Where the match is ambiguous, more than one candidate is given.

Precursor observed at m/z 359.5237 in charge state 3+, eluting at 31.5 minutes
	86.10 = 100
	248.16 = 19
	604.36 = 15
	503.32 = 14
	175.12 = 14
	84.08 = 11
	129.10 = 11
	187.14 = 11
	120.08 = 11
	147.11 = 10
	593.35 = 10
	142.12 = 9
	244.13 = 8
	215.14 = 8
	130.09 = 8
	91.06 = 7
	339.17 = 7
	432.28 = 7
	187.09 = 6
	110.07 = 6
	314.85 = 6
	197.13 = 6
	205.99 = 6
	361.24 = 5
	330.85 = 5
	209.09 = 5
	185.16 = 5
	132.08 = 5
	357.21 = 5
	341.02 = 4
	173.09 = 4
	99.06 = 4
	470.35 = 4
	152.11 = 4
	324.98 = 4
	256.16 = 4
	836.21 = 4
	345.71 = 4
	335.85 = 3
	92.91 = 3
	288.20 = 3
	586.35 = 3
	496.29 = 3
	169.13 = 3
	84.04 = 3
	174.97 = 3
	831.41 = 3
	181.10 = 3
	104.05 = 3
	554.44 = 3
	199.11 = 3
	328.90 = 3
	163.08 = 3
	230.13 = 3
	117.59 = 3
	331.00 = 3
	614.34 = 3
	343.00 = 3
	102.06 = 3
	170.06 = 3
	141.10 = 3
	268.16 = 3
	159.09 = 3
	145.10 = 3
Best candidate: AWEPPAHIR, 0.80; or WAEVRM[+15.9949]LR, 0.15
The fragments do not clearly separate these candidates.
Precursor neutral mass: 1075.549 Da
Assignments for the leading candidate: L/I immonium at 86.10, y1 at 175.12, y5 at 593.35, H immonium at 110.07, y6++ at 345.71, y2 at 288.20, y4 at 496.29, E-H2O immonium at 84.04, a2 at 230.13, E immonium at 102.06, W immonium at 159.09

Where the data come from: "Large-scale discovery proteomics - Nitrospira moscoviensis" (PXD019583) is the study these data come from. Organism of origin: Nitrospira moscoviensis. Recorded for this sample: run type: fraction series; strain: M-1; genome: NZ_CP011801.1; material: cells; medium: NOB mineral salts medium with nitrite; setting: membrane bioreactor, steady state; extract: soluble protein fraction, high pH reversed-phase fractionated; fraction: high pH fraction 4. Peptides were generated by digestion with trypsin. Spectra from Q Exactive.